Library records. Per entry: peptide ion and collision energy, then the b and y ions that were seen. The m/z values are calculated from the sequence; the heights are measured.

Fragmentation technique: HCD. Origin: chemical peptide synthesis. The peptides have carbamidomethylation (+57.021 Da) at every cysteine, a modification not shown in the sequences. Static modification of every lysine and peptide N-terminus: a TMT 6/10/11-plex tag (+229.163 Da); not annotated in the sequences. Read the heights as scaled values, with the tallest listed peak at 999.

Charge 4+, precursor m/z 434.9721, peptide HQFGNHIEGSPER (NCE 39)
175.119 (899) y1
184.118 (250) b1^2+
201.111 (70) y3^2+
248.147 (230) b2^2+
304.162 (130) y2
321.682 (80) b3^2+
350.192 (190) b4^2+
367.229 (969) b1
401.214 (370) y3
407.214 (250) b5^2+
417.214 (70) b9^3+
462.730 (60) y8^2+
475.743 (240) b6^2+
488.246 (100) y4
495.288 (380) b2
545.268 (769) y5
642.356 (120) b3
674.310 (999) y6
699.378 (100) b4
787.394 (280) y7
813.421 (509) b5

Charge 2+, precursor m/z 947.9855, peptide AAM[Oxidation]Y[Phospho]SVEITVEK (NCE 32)
301.207 (639) b1
372.244 (649) b2
376.276 (999) y1
505.318 (609) y2
519.280 (90) b3
604.387 (320) y3
705.434 (549) y4
818.518 (320) y5
849.342 (80) b5
1046.630 (110) y7
1077.453 (180) b7
1133.661 (150) y8
1190.537 (120) b8
1291.584 (50) b9
1376.691 (120) y9
1519.695 (70) b11
1523.727 (50) y10
1594.764 (100) y11

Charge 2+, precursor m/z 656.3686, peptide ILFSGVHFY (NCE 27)
182.081 (20) y1
329.150 (90) y2
343.254 (30) b1
456.338 (20) b2
466.208 (180) y3
492.297 (999) b7^2+
565.832 (470) b8^2+
603.407 (20) b3
690.439 (30) b4
709.330 (10) y6
747.460 (160) b5
846.529 (759) b6
983.588 (100) b7

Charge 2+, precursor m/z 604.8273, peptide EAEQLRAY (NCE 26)
182.081 (110) y1
253.118 (140) y2
359.213 (230) b1
409.219 (50) y3
430.250 (80) b2
478.772 (999) b6^2+
514.290 (380) b7^2+
522.303 (50) y4
559.292 (330) b3
650.362 (240) y5
687.351 (350) b4
779.405 (70) y6
800.435 (160) b5
850.442 (220) y7

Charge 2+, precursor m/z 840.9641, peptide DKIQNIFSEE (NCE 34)
148.060 (30) y1
277.103 (20) y2
345.197 (120) b1
364.135 (30) y3
511.203 (20) y4
529.324 (999) b5^2+
585.866 (519) b6^2+
659.400 (220) b7^2+
702.455 (30) b2
702.916 (90) b8^2+
767.438 (50) b9^2+
815.539 (20) b3
943.598 (20) b4
1057.641 (50) b5
1170.725 (20) b6

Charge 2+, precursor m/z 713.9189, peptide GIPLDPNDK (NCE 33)
287.192 (360) b1
351.703 (20) y4^2+
376.276 (460) y1
400.276 (739) b2
491.303 (50) y2
497.328 (20) b3
514.285 (40) y7^2+
605.346 (30) y3
610.413 (60) b4
702.398 (999) y4
725.440 (609) b5
817.425 (50) y5
930.509 (10) y6
1027.562 (190) y7
1051.562 (40) b8

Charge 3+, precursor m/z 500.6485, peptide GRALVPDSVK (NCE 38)
222.150 (151) b2^2+
257.669 (111) b3^2+
314.211 (282) b4^2+
363.745 (232) b5^2+
376.276 (797) y1
387.732 (222) y5^2+
412.271 (71) b6^2+
443.293 (40) b2
469.785 (868) b7^2+
475.344 (232) y2
513.301 (151) b8^2+
562.376 (999) y3
562.835 (71) b9^2+
627.414 (141) b4
677.403 (363) y4
726.482 (192) b5
774.456 (646) y5
938.562 (71) b7
1025.594 (30) b8